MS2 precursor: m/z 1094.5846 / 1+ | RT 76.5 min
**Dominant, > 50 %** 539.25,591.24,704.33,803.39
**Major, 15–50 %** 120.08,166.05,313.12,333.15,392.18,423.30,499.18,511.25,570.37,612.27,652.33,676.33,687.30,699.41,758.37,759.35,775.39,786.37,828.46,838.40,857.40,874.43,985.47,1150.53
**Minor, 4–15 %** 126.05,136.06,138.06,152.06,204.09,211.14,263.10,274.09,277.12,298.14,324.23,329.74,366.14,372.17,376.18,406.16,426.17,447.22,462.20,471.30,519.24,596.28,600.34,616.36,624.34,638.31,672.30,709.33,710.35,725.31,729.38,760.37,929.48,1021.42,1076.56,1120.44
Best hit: VPILFEETF
Est. probability: 90%
Not ruled out: none
Modified residues: none
Formula: C54H79N9O15
Theoretical neutral mass: 1093.5696 Da
Precursor mass error: +7.1 ppm
Intensity explained: 11%
Backbone bonds with an ion: 5 of 8
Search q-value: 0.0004
Source protein: Ankyrin repeat domain-containing protein 27 (ANKRD27, Q96NW4)
Location: 92-100
Observed mass: 1093.577 Da
Order taken from the database: V1-L4
Assignments:
imm(F)	120.08
b4	423.30
b5	570.37
y5	672.30
b6	699.41
b7	828.46
b8	929.48
parent-H2O	1076.56

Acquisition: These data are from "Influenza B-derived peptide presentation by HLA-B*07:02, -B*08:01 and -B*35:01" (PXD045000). Organism of origin: Homo sapiens. Conditions of this sample: strain: C1R.B*35:01; material: B-lymphoblastoid cells; genotype: transfected with HLA-B*35:01; treatment: uninfected; extract: HLA class I peptides immunopurified with W6/32 antibody; fraction: pool 4. No enzymatic digestion preceded the measurement of these peptides. MS instrument: Q Exactive.